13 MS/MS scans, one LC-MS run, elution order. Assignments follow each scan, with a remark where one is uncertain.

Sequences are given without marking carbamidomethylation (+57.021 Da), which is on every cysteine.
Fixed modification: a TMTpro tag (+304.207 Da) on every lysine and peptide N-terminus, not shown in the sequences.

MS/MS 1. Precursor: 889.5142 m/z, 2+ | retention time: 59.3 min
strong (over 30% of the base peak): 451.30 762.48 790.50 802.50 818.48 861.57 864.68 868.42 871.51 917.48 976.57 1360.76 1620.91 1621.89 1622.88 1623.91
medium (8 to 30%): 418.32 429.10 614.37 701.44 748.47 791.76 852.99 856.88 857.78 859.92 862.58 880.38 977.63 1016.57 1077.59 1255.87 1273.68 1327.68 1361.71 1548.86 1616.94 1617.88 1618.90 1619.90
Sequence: ISGSLVDTSYK - 99%
Elemental formula: C67[13C]14H134N14[15N]4O25
Bonds covered: 8 of 10
Fragment ions: 418.32 b1, 451.30 y1, 614.37 y2, 701.44 y3, 762.48 b5, 802.50 y4, 861.57 b6, 862.58 b6+i, 880.38 prec-H2O(2+), 917.48 y5, 976.57 b7, 977.63 b7+i, 1016.57 y6, 1077.59 b8, 1273.68 y9, 1327.68 b10, 1360.76 y10, 1361.71 y10+i

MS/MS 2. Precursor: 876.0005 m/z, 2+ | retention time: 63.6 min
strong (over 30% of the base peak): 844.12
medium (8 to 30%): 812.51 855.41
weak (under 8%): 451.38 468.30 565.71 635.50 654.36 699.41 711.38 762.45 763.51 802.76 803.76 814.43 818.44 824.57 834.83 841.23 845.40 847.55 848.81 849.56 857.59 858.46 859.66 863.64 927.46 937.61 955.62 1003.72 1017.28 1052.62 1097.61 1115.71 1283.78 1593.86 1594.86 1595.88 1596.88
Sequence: YSVGLLDM[Oxidation]TK - 90%
Elemental formula: C66[13C]14H133N13[15N]4O23S
Bonds covered: 7 of 9
Fragment ions: 451.38 y1, 468.30 b1, 654.36 b3, 699.41 y3, 711.38 b4, 814.43 y4, 824.57 b5, 927.46 y5, 937.61 b6, 1052.62 b7, 1097.61 y7, 1283.78 y9

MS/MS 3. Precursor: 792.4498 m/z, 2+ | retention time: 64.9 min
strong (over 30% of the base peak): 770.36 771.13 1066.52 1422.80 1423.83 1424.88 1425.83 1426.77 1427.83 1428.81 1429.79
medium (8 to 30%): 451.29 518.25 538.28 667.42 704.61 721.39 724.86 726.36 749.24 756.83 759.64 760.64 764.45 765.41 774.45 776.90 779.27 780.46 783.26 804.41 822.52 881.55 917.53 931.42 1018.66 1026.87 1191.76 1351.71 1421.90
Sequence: GGFTITGQPVFR - 90%
Elemental formula: C67[13C]7H115N17[15N]2O19
Bonds covered: 5 of 11
Fragment ions: 518.25 y4, 538.28 a3, 667.42 b4, 780.46 b5, 783.26 prec-H2O(2+), 804.41 y7, 881.55 b6, 917.53 y8, 1018.66 y9, 1066.52 b8

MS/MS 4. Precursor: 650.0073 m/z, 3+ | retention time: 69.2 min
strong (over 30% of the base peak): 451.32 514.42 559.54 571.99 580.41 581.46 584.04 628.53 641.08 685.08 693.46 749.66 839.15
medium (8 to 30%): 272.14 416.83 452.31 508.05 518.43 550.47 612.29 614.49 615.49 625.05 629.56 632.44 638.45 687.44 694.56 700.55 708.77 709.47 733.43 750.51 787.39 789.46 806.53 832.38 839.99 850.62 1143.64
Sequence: WQNVSLESWNQPR - 90%
Elemental formula: C81[13C]7H131N23[15N]2O25
Bonds covered: 6 of 12
Fragment ions: 272.14 y2, 508.05 b6-H2O(2+), 514.42 y4, 625.05 b8(2+), 700.55 y5, 733.43 b3, 787.39 y6, 832.38 b4, 839.15 b11(2+), 1143.64 b7-H2O

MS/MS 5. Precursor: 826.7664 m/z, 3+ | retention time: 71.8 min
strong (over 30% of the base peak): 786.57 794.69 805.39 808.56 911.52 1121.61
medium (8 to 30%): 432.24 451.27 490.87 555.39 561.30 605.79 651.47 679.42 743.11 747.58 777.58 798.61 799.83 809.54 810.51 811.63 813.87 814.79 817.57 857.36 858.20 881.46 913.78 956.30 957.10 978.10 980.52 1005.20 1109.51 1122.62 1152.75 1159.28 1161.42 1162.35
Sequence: VTSMSAVEFTPLPTCLQHR - 90%
Elemental formula: C102[13C]7H177N27[15N]2O32S2
Bonds covered: 6 of 18
Fragment ions: 561.30 y9(2+), 679.42 b10(2+), 881.46 b6, 911.52 y7, 980.52 b7, 1109.51 b8, 1121.61 y9, 1122.62 y9+i, 1152.75 b18(2+)

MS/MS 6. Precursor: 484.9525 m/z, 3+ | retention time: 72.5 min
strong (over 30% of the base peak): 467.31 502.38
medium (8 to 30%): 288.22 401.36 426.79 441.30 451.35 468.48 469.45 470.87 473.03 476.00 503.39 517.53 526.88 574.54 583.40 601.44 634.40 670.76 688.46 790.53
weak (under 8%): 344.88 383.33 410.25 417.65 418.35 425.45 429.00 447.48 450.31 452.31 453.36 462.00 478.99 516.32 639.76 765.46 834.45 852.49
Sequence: LSEMSVTLLR - 99%
Elemental formula: C57[13C]7H114N14[15N]2O19S
Bonds covered: 7 of 9
Fragment ions: 288.22 y2, 344.88 y6(2+), 401.36 y3, 410.25 y7(2+), 418.35 b1, 426.79 b5(2+), 467.31 b6-H2O(2+), 478.99 prec-H2O(3+), 502.38 y4, 503.39 y4+i, 526.88 b7(2+), 574.54 b8-H2O(2+), 583.40 b8(2+) or y5-H2O, 601.44 y5, 634.40 b3, 688.46 y6, 765.46 b4, 834.45 b5-H2O, 852.49 b5

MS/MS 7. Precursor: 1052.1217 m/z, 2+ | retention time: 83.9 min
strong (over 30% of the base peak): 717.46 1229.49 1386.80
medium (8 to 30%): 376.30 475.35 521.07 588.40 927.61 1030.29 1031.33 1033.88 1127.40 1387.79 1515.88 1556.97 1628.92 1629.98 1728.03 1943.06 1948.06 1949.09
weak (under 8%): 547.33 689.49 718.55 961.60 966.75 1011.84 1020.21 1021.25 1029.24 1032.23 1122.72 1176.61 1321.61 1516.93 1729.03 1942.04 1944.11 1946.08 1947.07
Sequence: AVLEPIQSTSLIGTLTR - 90%
Elemental formula: C87[13C]7H164N22[15N]2O29
Bonds covered: 7 of 16
Fragment ions: 376.30 b1, 475.35 b2, 547.33 y5, 588.40 b3, 689.49 a4, 717.46 b4, 718.55 b4+i, 927.61 b6, 961.60 y9, 1176.61 y11, 1386.80 y13, 1387.79 y13+i, 1515.88 y14, 1516.93 y14+i, 1556.97 b12, 1628.92 y15, 1629.98 y15+i, 1728.03 y16, 1729.03 y16+i

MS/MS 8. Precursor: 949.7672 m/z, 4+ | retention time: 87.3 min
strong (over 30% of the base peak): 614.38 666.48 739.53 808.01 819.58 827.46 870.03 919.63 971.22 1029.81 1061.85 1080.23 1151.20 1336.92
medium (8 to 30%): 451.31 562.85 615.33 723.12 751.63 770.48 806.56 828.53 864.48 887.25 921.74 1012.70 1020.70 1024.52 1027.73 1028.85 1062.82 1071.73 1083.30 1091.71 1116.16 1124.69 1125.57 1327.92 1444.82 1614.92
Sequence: LAQEGSEVNVIGIGTSVVTCPQQPSLGGVYK - 90%
Elemental formula: C154[13C]14H277N39[15N]4O53S
Bonds covered: 15 of 30
Fragment ions: 451.31 y1, 562.85 y8(2+), 614.38 y2, 615.33 y2+i, 666.48 b10(2+), 723.12 b11(2+), 739.53 y11(2+), 751.63 b12(2+), 770.48 y4, 808.01 b13(2+), 819.58 y12(2+), 827.46 y5, 828.53 y5+i, 870.03 y13(2+), 887.25 b15(2+), 919.63 y14(2+), 921.74 b16-H2O(2+), 971.22 b17-H2O(2+), 1012.70 y16(2+), 1020.70 b18-H2O(2+), 1027.73 y7, 1029.81 b18(2+), 1080.23 b19(2+), 1091.71 y18(2+), 1124.69 y8, 1151.20 b20-H2O(2+), 1327.92 b23-H2O(2+), 1336.92 b23(2+), 1444.82 b11, 1614.92 b13

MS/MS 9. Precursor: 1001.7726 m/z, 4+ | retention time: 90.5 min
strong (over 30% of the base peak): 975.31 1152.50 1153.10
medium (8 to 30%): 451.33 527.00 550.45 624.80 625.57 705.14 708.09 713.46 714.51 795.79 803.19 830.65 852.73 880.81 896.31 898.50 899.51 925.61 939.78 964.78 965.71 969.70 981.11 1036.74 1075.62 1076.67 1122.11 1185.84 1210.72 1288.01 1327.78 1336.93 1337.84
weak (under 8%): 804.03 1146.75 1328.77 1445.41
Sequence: KDSLPVCPVDASGCFTTEVTDFAGQYVK - 90%
Elemental formula: C159[13C]21H282N36[15N]6O55S2
Bonds covered: 10 of 27
Fragment ions: 451.33 y1, 527.00 b4(2+), 550.45 y2, 705.14 b7(2+), 713.46 y3, 714.51 y3+i, 803.19 b9(2+), 896.31 b11(2+), 898.50 y5, 899.51 y5+i, 969.70 y6, 1327.78 b19-H2O(2+), 1336.93 b19(2+)

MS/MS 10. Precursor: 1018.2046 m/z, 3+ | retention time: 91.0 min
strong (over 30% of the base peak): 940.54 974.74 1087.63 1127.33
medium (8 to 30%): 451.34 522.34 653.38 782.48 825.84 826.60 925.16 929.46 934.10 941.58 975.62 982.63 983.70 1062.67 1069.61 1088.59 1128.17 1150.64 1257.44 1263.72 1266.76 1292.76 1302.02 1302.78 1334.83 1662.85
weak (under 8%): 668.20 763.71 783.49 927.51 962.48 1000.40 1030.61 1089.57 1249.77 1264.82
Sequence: QTYSGVPIIAANMDTVGTFEMAK - 99%
Elemental formula: C123[13C]14H220N28[15N]4O41S2
Bonds covered: 13 of 22
Fragment ions: 451.34 y1, 522.34 y2, 653.38 y3, 782.48 y4, 783.49 y4+i, 825.84 b13(2+), 925.16 b15-H2O(2+), 929.46 y5, 934.10 b15(2+), 940.54 b6, 941.58 b6+i, 974.74 b16-H2O(2+), 983.70 b16(2+), 1030.61 y6, 1062.67 b18(2+), 1069.61 y7-H2O, 1087.63 y7, 1088.59 y7+i, 1127.33 b19-H2O(2+), 1150.64 b8, 1263.72 b9, 1264.82 b9+i, 1292.76 b22-H2O(2+), 1334.83 b10

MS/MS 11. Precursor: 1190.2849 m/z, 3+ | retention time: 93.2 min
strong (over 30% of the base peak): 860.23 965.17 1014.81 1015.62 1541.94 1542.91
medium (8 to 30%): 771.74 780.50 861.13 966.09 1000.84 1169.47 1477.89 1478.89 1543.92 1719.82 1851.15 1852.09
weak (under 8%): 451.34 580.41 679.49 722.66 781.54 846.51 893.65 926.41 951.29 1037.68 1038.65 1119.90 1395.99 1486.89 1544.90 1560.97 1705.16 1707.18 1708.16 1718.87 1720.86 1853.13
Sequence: DISILQCHGDCDPLVPLM[Oxidation]FGSLTVEK - 90%
Elemental formula: C144[13C]14H256N34[15N]4O48S3
Bonds covered: 12 of 25
Fragment ions: 451.34 y1, 580.41 y2, 679.49 y3, 722.66 b10(2+), 771.74 y11(2+), 780.50 y4, 781.54 y4+i, 846.51 b5, 860.23 b12(2+), 893.65 y5, 926.41 y14(2+), 965.17 b14(2+), 1014.81 b15(2+), 1037.68 y7, 1038.65 y7+i, 1119.90 b17(2+), 1541.94 y11, 1542.91 y11+i, 1718.87 b12, 1719.82 b12+i, 1851.15 y14, 1852.09 y14+i

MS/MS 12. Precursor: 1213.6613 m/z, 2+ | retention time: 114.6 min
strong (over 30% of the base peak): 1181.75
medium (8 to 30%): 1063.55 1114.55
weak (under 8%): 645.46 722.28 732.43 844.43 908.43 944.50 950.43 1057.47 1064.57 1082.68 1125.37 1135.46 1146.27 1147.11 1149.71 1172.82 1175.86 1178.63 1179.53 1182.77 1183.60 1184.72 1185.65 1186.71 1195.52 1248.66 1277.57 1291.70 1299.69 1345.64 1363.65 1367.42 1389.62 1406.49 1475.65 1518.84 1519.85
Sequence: VEM[Oxidation]LDNLLDIEVAYSLLR - 90%
Elemental formula: C102[13C]7H181N23[15N]2O34S
Bonds covered: 6 of 17
Fragment ions: 722.28 y6, 908.43 b5, 950.43 y8, 1063.55 y9, 1064.57 y9+i, 1135.46 b7, 1178.63 y10, 1179.53 y10+i, 1248.66 b8, 1291.70 y11, 1345.64 b9-H2O, 1363.65 b9, 1518.84 y13, 1519.85 y13+i

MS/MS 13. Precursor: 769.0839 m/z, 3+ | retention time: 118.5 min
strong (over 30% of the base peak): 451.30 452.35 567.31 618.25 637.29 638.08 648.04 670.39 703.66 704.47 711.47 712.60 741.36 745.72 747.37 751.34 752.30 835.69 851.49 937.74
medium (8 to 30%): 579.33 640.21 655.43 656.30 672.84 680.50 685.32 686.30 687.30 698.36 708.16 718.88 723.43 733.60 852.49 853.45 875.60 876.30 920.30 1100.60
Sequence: EIGTVIDQIAETLWEQR - 70% or something unlisted - 30%
Fragment ions: 618.25 y4, 637.29 y10(2+) or b9(2+), 672.84 b10(2+), 751.34 y12(2+), 835.69 b13-H2O(2+), 851.49 y14(2+), 937.74 b14(2+)

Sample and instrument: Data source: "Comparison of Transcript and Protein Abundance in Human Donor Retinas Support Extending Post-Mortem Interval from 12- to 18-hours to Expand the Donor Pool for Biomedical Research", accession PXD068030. Taxon: Homo sapiens. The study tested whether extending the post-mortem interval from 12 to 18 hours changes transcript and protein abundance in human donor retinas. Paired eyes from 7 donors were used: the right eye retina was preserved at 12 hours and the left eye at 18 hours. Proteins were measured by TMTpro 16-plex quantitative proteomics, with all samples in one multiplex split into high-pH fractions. Enzyme used for proteolysis: trypsin. Run on Orbitrap Eclipse, fragmented with CID. Low-resolution MS/MS; allow 0.5 m/z on fragment masses.